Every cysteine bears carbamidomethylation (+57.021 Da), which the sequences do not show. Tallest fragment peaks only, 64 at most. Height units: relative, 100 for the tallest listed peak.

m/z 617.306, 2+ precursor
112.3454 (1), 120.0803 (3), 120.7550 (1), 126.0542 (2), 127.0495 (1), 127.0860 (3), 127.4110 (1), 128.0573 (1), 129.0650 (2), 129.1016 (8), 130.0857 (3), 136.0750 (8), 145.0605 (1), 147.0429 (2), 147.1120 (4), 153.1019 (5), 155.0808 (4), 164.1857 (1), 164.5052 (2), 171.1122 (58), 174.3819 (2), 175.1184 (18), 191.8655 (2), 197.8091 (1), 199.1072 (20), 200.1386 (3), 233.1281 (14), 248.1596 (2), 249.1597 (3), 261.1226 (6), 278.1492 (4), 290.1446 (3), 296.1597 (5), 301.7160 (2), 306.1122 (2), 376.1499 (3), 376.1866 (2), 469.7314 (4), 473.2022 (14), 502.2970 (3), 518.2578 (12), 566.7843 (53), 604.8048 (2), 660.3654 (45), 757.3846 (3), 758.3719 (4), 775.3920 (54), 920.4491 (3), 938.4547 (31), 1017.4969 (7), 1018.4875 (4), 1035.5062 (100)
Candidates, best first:
1) TPPYN(deam)GTLVDR (confidence 0.99)
Molecular formula: C54H84N14O19; Monoisotopic mass: 1232.6037 Da; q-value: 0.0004; Order not fixed by the main ion series: G6-T7, L8-V9
Peak assignments: imm. Y at 136.0750, a2 at 171.1122, y1 at 175.1184, b2 at 199.1072, internal PY-CO at 233.1281, internal PY at 261.1226, b3-H2O at 278.1492, y2 at 290.1446, b3 at 296.1597, internal PYN(deam) at 376.1499, y8++ at 469.7314, internal PPYN(deam) at 473.2022, y4 at 502.2970, y9++ at 518.2578, y10++ at 566.7843, y6 at 660.3654, y7-H2O at 757.3846, y7-NH3 at 758.3719, y7 at 775.3920, y8-H2O at 920.4491, y8 at 938.4547, y9-H2O at 1017.4969, y9-NH3 at 1018.4875, y9 at 1035.5062

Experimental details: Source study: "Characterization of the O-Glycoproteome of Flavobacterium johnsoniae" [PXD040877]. Taxonomy: Flavobacterium johnsoniae UW101. The sample: strain: UW101; extract: SDS-PAGE gel bands, trypsin digest. Proteins were subjected to digestion with trypsin. Acquired on Orbitrap Fusion Lumos.